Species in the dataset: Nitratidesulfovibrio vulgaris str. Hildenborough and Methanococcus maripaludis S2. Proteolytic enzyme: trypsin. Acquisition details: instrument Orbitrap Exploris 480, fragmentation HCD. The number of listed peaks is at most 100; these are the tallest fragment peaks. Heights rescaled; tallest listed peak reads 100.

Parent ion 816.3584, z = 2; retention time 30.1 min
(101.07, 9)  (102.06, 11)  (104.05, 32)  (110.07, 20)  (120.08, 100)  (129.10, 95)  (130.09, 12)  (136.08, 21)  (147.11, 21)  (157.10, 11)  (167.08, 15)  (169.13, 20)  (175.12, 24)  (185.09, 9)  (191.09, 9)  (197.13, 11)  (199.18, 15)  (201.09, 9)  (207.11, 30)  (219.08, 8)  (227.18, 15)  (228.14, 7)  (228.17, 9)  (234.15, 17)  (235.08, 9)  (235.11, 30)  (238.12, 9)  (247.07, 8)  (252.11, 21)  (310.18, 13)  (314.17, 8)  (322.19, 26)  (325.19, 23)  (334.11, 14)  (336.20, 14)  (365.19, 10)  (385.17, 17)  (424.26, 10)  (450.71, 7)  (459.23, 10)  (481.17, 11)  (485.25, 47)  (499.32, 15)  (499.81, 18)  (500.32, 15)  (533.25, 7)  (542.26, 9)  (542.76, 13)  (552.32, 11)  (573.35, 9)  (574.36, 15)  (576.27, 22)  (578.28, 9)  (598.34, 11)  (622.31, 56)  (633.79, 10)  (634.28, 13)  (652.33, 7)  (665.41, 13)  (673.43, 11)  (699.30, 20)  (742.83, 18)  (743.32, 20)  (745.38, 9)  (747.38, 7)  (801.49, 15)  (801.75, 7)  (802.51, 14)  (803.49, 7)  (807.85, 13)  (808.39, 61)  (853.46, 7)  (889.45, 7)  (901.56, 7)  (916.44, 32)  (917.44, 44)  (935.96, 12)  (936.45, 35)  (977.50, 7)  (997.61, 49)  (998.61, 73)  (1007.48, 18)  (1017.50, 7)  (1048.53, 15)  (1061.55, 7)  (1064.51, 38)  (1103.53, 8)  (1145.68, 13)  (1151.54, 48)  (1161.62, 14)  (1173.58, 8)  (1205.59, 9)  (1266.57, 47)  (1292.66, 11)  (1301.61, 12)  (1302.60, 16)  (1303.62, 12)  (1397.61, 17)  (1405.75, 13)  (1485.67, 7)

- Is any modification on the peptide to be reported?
  Nope.

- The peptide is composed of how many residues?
  The peptide has 13 residues.

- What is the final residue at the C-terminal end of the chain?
  Arginine, i.e. R.

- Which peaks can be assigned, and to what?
    175.12 y1
  322.19 y2
  485.25 y3
  622.31 y4
  808.39 y5
  936.45 y6
  1007.48 y7
  1064.51 y8
  1151.54 y9
  576.27 y9(2+)
  1266.57 y10
  633.79 y10(2+)
  1397.61 y11
  699.30 y11(2+)
  742.83 y12(2+)
  235.11 b2
  481.17 b4
  207.11 a2
  807.85 parent-17(2+)
  334.11 SMD internal
  101.07 immonium Q
  104.05 immonium M
  110.07 immonium H
  120.08 immonium F
  136.08 immonium Y
  634.28 y10(2+) 13C
  743.32 y12(2+) 13C

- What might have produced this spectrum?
  FSMDSGAQWHYFR
Probability: 99%
Looks chimeric with: VVHYVM[Oxidation]GNPSAEFPVQVQLVSK (3+, m/z 815.43): y1 147.11, y2 234.15, b3 336.20, y5 574.36, b5 598.34, b8 916.44, y9 997.61